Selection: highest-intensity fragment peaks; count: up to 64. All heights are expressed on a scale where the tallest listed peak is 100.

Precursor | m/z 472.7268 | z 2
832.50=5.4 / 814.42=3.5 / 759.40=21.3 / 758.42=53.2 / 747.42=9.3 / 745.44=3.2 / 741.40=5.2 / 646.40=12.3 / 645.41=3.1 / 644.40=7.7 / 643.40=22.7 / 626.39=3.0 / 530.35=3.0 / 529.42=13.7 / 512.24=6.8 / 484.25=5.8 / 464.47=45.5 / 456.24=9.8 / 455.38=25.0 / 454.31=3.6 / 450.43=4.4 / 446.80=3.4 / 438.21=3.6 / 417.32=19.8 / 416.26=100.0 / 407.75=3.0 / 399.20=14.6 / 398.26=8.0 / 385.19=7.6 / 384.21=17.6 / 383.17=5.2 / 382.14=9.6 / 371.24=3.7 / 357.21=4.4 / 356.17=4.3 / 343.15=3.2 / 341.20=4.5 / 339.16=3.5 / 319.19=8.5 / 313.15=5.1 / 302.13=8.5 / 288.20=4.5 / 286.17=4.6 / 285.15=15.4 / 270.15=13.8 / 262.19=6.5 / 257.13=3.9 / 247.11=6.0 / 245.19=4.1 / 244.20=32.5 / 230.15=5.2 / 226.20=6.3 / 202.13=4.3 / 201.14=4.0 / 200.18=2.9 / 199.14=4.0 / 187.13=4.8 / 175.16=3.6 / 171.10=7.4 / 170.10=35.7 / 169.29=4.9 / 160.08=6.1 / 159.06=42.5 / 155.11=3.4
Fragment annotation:
262.19  y2 +DK
319.19  y3 +G
529.42  y5 +LP
643.40  y6 +N
758.42  y7 +D
302.13  b2 +WD
244.20  y2-H2O
741.40  y7-NH3
285.15  b2-NH3
399.20  b3-NH3
398.26  b3-H2O or y4-H2O
416.26  y4 or b3
530.35  y5+i
644.40  y6+i
759.40  y7+i
Matches: {"WDNLPGDK": 0.99}
Mods: none
Formula: C42H61N11O14
Calculated mass: 943.4399 Da
Mass error: -1.0 ppm
Bond coverage: 5 of 7
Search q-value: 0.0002
Measured neutral mass: 943.439 Da

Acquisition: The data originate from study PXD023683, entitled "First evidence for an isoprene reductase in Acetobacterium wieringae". Conditions of this sample: organism: enrichment culture (Acetobacterium wieringae and Comamonas sp.); material: cells; medium: H2/bicarbonate minimal medium; treatment: no isoprene; time: 10 days. Digestion was done with trypsin. The peptide ions were fragmented by HCD; the mass spectrometer was Orbitrap Fusion Lumos. MS2 resolution: low (0.5 m/z tolerance).